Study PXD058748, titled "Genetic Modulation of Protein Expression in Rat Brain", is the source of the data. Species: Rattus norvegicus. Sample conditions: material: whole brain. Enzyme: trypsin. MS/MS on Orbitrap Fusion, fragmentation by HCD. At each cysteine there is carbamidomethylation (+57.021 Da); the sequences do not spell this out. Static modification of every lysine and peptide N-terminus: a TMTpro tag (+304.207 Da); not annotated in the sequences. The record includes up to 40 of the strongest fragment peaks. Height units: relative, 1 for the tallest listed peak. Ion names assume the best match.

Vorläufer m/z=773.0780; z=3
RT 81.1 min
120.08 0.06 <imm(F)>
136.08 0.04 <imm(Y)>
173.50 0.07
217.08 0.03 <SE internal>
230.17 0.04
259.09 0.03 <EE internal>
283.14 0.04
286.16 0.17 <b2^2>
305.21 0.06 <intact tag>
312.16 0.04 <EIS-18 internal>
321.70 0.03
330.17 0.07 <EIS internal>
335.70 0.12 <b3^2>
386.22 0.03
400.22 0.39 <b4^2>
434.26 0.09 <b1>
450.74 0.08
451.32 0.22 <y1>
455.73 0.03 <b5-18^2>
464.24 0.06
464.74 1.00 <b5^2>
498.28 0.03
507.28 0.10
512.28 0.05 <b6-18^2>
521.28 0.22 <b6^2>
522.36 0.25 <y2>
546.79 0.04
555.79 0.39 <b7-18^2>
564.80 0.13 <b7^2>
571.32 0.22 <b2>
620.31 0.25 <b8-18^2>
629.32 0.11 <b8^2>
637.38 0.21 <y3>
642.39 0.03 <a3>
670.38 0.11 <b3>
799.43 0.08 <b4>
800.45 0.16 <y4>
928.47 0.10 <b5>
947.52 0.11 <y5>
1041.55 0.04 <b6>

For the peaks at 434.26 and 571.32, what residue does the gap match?
gap=137.06; residue=histidine (H); residue mass=137.06

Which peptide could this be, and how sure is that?
* EHVEEISELFYDAK 0.99

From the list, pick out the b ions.
b1, b2, b3, b4, b5, b6, b7 and b8.